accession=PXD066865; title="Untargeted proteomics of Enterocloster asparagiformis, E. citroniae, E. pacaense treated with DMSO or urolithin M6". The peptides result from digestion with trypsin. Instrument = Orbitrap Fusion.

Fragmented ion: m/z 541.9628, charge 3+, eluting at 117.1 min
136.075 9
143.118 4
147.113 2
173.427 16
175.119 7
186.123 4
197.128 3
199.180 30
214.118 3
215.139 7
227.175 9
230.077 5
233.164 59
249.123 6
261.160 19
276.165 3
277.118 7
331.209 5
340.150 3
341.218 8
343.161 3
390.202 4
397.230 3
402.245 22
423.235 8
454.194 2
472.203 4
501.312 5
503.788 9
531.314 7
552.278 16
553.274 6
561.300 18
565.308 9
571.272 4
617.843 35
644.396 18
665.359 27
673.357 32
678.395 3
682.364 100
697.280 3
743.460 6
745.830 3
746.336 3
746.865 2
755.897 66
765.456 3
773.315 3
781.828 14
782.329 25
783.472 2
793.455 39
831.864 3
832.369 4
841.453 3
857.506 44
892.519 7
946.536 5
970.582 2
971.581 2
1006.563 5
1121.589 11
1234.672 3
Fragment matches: 175.119 -> y1, 186.123 -> int(NV-CO), 214.118 -> int(NV), 230.077 -> int(DN), 233.164 -> a2, 249.123 -> int(FT), 261.160 -> b2, 276.165 -> y2, 277.118 -> int(FE), 343.161 -> int(LDN), 390.202 -> b3, 397.230 -> y6++, 423.235 -> y3, 472.203 -> int(ELDN), 503.788 -> y8++, 552.278 -> y4, 561.300 -> y9++, 617.843 -> y10++, 665.359 -> y5, 673.357 -> y11-H2O++, 682.364 -> y11++, 755.897 -> y12++, 793.455 -> y6, 892.519 -> y7, 1006.563 -> y8, 1121.589 -> y9, 1234.672 -> y10
Potential peptides:
- LFELDNVKLEFTR 0.99
Modified residues: none; Elemental formula: C75H118N18O22; Precursor mass error: -0.1 ppm; Share of listed intensity explained: 62%; Bond coverage: 12 of 12; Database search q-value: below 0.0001; Neutral mass: 1622.867 Da